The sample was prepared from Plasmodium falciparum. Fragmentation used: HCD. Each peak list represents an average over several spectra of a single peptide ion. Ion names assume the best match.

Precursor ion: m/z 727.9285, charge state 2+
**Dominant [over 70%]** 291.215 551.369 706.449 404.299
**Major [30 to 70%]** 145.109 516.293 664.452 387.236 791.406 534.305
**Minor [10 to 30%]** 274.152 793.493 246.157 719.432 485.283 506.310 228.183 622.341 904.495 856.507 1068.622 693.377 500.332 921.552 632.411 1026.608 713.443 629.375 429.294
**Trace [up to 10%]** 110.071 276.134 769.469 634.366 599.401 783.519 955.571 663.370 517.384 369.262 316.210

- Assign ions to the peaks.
  y1 +K[+144.1021] 291.215, y2 +L 404.299, y3 +F 551.369, y4 +I 664.452, y5 +E 793.493, y6 +Q 921.552, y7 +F 1068.622, b1 +[+144.1021]-E 274.152, b2 +I 387.236, b3 +F 534.305, b5 +QE 791.406, b6 +I 904.495, b3-H2O 516.293, a1 246.157, a3 506.310, int. FQ 276.134, intact tag 145.109

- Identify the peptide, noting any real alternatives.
  * [+144.1021]-EIFQEIFLK[+144.1021], 99%

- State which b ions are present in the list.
  b1, b2, b3, b5 and b6.

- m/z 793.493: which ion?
  The ion at m/z 793.493 is y5, corresponding to the last 5 residues (EIFLK), charge 1+.